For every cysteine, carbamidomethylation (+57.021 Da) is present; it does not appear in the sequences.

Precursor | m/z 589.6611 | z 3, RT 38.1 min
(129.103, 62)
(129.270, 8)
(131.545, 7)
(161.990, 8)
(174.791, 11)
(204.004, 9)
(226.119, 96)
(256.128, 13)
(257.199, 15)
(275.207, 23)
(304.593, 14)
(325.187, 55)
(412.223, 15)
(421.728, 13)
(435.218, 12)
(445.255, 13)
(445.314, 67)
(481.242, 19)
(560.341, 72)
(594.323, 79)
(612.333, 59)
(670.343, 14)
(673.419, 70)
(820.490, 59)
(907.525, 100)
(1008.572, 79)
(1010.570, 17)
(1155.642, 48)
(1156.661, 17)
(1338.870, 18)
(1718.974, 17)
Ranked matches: {"PQVSSIFTSFLDGLKK": 0.99}
Modifications: none
Molecular formula: C82H131N19O24
Calculated monoisotopic mass: 1765.9614 Da
From protein: Alkyldihydroxyacetonephosphate synthase, peroxisomal (AGPS, O00116)
Measured neutral mass: 1765.961 Da
Residues whose order the peaks leave open: P1-Q2, S5-I6, G13-L14
Peak annotations: y2 = 275.21, y4 = 445.31, y5 = 560.34, y6 = 673.42, y7 = 820.49, y8 = 907.53, y9 = 1008.57, y10 = 1155.64, b2 = 226.12, b3 = 325.19, b4 = 412.22, b6 = 612.33, y1-H2O = 129.10, y2-H2O = 257.20, y8-H2O++ = 445.26, b5-H2O = 481.24, b6-H2O = 594.32

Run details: The biological source of the sample is Homo sapiens. Conditions of this sample: run type: fraction series; strain: Hep3B; material: cells; health: hepatocellular carcinoma; method: Q Exactive, data-dependent LC-MS/MS; fraction: fraction 23. Ion dissociation was performed by HCD.